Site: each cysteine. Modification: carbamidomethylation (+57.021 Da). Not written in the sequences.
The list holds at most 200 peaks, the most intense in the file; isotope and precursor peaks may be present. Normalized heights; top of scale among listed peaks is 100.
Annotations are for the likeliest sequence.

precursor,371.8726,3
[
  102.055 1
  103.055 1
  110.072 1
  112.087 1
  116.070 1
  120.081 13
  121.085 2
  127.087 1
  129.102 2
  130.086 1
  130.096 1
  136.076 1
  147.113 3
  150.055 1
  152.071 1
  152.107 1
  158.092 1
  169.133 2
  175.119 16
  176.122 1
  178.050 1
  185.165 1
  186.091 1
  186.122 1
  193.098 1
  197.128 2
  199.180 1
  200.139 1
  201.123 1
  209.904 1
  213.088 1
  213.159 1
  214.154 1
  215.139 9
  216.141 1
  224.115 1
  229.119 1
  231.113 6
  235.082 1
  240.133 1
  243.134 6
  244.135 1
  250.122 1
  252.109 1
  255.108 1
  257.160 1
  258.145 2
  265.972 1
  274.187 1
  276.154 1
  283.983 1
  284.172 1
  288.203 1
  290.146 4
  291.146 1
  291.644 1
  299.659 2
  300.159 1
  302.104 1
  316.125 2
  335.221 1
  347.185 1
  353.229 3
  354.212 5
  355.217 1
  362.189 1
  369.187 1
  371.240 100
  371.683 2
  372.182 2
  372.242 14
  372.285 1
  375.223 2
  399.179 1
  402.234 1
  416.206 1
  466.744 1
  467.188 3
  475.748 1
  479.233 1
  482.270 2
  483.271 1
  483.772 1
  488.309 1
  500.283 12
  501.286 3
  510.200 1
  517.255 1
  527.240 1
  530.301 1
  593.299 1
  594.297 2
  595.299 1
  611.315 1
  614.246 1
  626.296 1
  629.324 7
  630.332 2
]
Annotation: 120.081 -> immonium F, 147.113 -> y1, 129.102 -> y1-H2O, 258.145 -> y2-H2O, 375.223 -> y3, 121.085 -> immonium F+i, 130.086 -> y1-NH3, 276.154 -> y2, 102.055 -> immonium E, 488.309 -> y4, 110.072 -> immonium H, 483.772 -> y8^2, 626.296 -> b5, 527.240 -> b4, 399.179 -> b3, 510.200 -> b4-NH3, 475.748 -> b8-NH3^2
Likeliest peptide: FNHQVIVEK
Confidence in the match: 0.99
Calculated monoisotopic mass: 1112.5978 Da; Error: -1.7 ppm; Explained intensity: 12%; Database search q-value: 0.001; Protein: tRNA-specific adenosine deaminase (tadA, A0A3Q8CTQ5); Order taken from the database: N2-H3

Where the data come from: Experimental condition: organism: Liquorilactobacillus hordei; strain: TMW 1.1822; material: whole culture cells; treatment: none (single culture); time: 10 hour; medium: water kefir medium. Protease: trypsin. Tandem mass spectra were obtained on Q Exactive HF by means of HCD fragmentation.